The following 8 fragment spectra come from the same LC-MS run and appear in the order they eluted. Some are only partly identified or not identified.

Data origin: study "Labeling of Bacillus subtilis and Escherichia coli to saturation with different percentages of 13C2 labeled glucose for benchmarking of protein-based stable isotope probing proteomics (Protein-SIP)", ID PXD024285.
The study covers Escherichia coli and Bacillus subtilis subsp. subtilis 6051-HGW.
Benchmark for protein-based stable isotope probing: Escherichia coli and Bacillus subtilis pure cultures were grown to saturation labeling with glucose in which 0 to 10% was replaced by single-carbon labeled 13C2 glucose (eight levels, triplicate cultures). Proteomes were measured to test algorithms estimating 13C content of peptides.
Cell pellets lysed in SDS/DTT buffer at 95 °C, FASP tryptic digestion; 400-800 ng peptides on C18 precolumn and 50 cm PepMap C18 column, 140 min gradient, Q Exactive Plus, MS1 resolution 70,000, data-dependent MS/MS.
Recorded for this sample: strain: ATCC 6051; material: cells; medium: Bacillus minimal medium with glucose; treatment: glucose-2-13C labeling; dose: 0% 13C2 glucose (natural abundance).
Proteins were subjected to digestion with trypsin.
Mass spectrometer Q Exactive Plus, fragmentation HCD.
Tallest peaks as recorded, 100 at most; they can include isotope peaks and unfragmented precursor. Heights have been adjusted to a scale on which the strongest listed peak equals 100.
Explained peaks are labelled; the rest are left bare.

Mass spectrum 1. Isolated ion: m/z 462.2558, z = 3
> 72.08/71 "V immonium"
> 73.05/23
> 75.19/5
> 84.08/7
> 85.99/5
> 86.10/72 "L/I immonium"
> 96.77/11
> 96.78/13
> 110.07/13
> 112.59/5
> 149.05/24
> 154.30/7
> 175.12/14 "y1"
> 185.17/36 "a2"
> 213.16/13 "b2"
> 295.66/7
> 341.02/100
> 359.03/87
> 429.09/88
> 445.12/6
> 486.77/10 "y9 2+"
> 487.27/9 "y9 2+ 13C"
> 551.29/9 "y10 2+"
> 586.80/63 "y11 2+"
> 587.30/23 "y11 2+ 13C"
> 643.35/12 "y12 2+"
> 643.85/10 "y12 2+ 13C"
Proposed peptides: {"VLAEGGREEGIVR": "65%", "VLAEGGREEGLVR": "25%"}
Leucine and isoleucine cannot be told apart here.

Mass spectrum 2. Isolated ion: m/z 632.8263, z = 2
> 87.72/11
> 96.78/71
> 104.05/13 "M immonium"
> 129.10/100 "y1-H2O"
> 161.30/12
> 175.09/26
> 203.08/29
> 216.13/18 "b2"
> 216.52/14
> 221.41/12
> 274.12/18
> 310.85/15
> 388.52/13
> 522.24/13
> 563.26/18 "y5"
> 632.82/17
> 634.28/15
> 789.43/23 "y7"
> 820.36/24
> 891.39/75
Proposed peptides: {"SKEMILEATDK": "90%"}
Formula: C53H93N13O20S | Error: -0.0 ppm | From protein: Fumarate hydratase class II (fumC, P07343)

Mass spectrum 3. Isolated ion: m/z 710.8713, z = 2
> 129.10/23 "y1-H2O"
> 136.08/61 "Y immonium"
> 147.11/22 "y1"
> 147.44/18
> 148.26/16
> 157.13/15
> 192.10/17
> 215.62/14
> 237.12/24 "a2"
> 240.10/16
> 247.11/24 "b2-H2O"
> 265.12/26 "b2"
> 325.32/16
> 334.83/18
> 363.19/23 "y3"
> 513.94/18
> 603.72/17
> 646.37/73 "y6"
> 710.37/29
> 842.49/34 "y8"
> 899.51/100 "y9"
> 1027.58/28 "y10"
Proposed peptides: {"YTEQGPVGLLTDK": "99%"}
Formula: C63H101N15O22 | Error: +2.5 ppm | From protein: FMN-dependent NADH:quinone oxidoreductase 2 (azoR2, O32224)

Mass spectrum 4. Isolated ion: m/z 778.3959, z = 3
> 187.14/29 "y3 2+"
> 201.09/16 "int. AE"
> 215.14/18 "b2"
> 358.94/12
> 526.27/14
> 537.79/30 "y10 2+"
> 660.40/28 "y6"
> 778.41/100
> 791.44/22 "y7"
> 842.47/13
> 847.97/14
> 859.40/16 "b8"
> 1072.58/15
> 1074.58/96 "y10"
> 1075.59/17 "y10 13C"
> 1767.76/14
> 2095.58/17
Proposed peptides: {"TLNAC(+57.02)GIEVAETPSVMGETLIK": "90%"}
Formula: C99H169N25O35S2 | Error: +0.2 ppm | From protein: Succinate--CoA ligase [ADP-forming] subunit alpha (sucD, P80865)

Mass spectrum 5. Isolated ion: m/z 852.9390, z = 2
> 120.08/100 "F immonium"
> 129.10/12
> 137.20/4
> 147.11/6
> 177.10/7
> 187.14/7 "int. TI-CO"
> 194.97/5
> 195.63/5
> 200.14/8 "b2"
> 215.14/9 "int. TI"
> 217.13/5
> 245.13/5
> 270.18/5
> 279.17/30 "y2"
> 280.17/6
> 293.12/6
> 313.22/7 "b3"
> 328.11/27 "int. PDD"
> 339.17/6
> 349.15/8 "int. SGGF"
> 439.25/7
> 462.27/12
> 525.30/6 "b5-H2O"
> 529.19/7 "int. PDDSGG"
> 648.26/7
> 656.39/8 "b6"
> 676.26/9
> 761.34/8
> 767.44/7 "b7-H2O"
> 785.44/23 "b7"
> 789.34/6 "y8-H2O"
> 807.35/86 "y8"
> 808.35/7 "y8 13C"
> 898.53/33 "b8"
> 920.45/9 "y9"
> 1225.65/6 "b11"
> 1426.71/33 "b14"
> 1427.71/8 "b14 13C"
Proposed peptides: {"AKIETIELPDDSGGFL": "90%"}
Formula: C76H121N17O27 | Error: +1.0 ppm | From protein: Uncharacterized protein (O52948)

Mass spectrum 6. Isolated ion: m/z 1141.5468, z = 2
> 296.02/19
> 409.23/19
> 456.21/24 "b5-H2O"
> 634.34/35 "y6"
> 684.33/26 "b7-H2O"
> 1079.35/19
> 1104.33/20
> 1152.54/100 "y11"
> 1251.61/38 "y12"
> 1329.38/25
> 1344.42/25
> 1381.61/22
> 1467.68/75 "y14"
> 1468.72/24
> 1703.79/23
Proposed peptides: {"LGTSDLDISEVGLGC(+57.02)MSLGTEK": "60%", "none of these": "40%"}

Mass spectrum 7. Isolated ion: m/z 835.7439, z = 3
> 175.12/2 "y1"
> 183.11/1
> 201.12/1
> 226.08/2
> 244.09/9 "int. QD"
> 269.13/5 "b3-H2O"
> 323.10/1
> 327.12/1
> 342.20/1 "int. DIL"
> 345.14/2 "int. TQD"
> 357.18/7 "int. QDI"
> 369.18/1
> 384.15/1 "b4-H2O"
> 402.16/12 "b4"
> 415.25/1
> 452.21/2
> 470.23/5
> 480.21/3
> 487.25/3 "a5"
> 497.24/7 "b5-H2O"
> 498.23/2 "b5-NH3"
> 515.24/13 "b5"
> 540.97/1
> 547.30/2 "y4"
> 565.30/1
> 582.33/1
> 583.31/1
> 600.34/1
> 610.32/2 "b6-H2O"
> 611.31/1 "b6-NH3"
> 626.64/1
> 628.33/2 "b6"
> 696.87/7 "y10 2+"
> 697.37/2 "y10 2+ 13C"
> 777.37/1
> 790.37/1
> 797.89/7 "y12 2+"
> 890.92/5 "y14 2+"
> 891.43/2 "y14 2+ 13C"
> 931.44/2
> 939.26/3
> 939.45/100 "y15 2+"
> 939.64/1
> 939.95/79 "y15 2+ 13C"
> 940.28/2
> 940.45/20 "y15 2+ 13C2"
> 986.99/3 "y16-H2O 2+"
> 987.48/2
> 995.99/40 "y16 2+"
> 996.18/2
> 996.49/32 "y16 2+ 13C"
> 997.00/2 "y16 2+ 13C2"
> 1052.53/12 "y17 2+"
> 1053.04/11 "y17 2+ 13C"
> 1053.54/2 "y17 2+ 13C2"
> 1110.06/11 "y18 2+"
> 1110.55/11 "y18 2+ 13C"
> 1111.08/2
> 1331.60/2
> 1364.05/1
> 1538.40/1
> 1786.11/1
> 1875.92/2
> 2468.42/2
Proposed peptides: {"GTQDILPGESDRWQFVEQIMR": "90%"}
Formula: C109H169N31O35S | Error: -0.8 ppm | From protein: Histidine--tRNA ligase (hisS, O32039)

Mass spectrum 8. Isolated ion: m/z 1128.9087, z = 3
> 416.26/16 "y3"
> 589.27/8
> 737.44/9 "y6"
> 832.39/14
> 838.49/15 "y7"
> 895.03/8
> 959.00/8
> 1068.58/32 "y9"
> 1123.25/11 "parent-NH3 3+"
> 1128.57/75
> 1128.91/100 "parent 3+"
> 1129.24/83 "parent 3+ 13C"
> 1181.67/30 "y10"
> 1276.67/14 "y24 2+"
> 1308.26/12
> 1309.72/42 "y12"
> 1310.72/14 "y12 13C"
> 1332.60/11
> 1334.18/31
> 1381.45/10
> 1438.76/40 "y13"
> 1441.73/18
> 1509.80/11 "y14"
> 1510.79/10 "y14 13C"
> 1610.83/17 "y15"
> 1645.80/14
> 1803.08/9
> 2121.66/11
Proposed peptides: {"GLDM(+15.99)ASKNSQDGISLIQTAEGALTETHAILQR": "90%"}
Formula: C141H238N42O52S | Error: +1.5 ppm